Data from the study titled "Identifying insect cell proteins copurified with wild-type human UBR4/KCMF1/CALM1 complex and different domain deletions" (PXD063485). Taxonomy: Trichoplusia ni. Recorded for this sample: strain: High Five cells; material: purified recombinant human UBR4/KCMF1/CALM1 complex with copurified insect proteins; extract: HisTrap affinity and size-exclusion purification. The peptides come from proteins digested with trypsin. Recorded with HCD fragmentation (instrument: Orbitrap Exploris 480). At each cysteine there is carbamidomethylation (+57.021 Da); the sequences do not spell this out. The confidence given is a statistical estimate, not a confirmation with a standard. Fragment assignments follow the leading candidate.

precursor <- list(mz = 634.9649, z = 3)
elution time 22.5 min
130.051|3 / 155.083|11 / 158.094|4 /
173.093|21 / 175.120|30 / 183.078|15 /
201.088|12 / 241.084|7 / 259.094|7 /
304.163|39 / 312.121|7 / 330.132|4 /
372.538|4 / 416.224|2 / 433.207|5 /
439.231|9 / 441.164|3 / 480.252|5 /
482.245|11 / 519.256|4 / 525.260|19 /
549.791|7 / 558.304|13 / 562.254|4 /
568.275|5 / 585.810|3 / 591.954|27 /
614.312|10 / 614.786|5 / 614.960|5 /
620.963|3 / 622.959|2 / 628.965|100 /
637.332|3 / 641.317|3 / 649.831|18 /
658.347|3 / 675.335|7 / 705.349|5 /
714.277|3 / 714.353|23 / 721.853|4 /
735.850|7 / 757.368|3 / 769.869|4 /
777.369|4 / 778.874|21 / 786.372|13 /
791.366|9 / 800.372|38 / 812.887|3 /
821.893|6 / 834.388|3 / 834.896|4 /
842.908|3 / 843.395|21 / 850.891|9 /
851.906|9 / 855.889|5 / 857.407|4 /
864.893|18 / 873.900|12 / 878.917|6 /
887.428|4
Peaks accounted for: y1 175.120, y2 304.163, y3 433.207, y4 562.254, y5 675.335, y6++ 416.224, y7++ 480.252, y8++ 558.304, y10++ 658.347, y12+++ 525.260, y13++ 851.906, y13+++ 568.275, y14++ 887.428, y14+++ 591.954, b2 201.088, b3 330.132, b10++ 614.786, b12++ 735.850, b13++ 800.372, b14++ 864.893, y1-NH3 158.094, y8-NH3++ 549.791, y9-NH3++ 614.312, y10-NH3++ 649.831, y11-NH3++ 714.353, y12-NH3++ 778.874, y13-H2O++ 842.908, y13-NH3++ 843.395, y14-NH3++ 878.917, b2-H2O 183.078, b3-H2O 312.121, b4-H2O 441.164, b13-H2O++ 791.366, b14-H2O++ 855.889, a2 173.093, p-H2O+++ 628.965, int(EE-H2O) 241.084, int(EE) 259.094
Likeliest peptide: EAEEEAERQRLEEER (near certain)
Modified residues: none | Calculated monoisotopic mass: 1901.8715 Da | Error: +0.7 ppm | Matched intensity: 80% | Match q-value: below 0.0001 | Protein match: Uncharacterized abhydrolase domain-containing protein DDB_G0269086-like (LOC113499605, A0A7E5W617) | Precursor neutral mass: 1901.873 Da | Residues the ladder does not order: A6-E7